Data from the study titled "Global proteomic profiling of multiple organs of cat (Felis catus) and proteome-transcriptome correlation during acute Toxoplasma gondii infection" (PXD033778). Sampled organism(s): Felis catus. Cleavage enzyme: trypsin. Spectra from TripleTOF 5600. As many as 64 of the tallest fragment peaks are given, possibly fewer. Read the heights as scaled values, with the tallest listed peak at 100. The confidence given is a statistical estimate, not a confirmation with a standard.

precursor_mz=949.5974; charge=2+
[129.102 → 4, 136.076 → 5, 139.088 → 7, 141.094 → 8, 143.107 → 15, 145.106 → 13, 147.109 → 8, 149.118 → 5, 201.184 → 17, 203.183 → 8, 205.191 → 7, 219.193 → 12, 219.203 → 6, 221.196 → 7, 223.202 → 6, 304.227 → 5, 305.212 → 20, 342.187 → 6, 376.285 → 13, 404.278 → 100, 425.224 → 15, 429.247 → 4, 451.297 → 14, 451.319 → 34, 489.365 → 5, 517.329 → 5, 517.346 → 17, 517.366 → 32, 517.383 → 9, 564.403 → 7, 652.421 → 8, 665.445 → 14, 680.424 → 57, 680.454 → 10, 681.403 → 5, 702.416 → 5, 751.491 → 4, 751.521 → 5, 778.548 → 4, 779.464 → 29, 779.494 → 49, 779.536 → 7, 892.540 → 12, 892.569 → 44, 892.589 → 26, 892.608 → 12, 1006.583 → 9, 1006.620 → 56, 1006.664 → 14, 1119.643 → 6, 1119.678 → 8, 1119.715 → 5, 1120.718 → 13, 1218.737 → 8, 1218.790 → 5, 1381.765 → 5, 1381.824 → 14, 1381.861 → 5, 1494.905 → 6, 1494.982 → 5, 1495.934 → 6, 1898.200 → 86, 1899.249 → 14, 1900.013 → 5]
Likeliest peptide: (itraq8)-VIYVLPMLTIK(itraq8) (very strong)
Mods: an iTRAQ 8-plex tag on the N-terminus and an iTRAQ 8-plex tag on K11 | Formula: C77[13C]14H156N18[15N]2O20S | Calculated mass: 1897.1936 Da | Explained intensity: 57% | Backbone bonds with an ion: 9 of 10 | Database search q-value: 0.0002 | Protein's organism: Felis catus | Stretches of unproven order: P6-M7
Annotated peaks: 404.278 -> b1, 1898.200 -> parent, 680.424 -> b3, 1006.620 -> y6, 779.494 -> b4, 451.319 -> y1, 517.366 -> b2, 892.589 -> b5, 305.212 -> whole tag, 665.445 -> y3, 376.285 -> a1, 892.540 -> y5-NH3, 652.421 -> a3, 564.403 -> y2, 342.187 -> int. LPM, 1494.905 -> y10, 1119.715 -> y7, 489.365 -> a2, 136.076 -> imm. Y, 1381.861 -> y9, 1218.790 -> y8, 778.548 -> y4